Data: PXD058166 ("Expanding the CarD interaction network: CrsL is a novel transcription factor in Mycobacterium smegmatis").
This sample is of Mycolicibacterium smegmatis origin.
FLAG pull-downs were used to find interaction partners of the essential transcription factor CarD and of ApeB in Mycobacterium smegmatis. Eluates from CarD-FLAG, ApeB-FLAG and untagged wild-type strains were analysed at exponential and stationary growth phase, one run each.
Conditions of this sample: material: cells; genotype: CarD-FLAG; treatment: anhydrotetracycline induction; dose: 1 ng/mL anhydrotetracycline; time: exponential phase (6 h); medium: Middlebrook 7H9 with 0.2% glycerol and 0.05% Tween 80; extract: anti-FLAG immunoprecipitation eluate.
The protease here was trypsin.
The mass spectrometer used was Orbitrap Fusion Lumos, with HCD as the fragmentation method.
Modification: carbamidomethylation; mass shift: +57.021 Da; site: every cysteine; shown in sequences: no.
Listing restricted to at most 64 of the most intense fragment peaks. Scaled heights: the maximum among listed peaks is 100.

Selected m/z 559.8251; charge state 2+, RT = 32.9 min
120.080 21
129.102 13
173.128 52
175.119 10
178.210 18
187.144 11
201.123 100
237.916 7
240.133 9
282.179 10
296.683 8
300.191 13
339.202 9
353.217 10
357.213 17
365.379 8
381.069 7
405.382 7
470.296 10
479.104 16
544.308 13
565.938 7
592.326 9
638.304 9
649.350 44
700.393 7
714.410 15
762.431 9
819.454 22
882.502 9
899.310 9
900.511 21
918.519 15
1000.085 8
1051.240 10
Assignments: y6 (592.326), y7 (649.350), y8 (762.431), y9 (819.454), y10 (918.519), b2 (201.123), b3 (300.191), b4 (357.213), b5 (470.296), b10 (900.511), b3-H2O (282.179), b4-H2O (339.202), b10-H2O (882.502), a2 (173.128)
Likeliest peptide: SLVGLGGTKSIS - very high, 99%
PTMs: none
Chemical formula: C48H87N13O17
Calculated mass: 1117.6343 Da
Precursor mass error: +1.2 ppm
Cleavages seen: 6 of 11
Protein match: Keratin, type II cytoskeletal 2 epidermal (KRT2, P35908)
Protein positions: 62-73
Species: Homo sapiens
Observed mass: 1117.636 Da
Cleavage: one end was not made by the enzyme
Order not fixed by the main ion series: S1-L2, G7-S10, I11-S12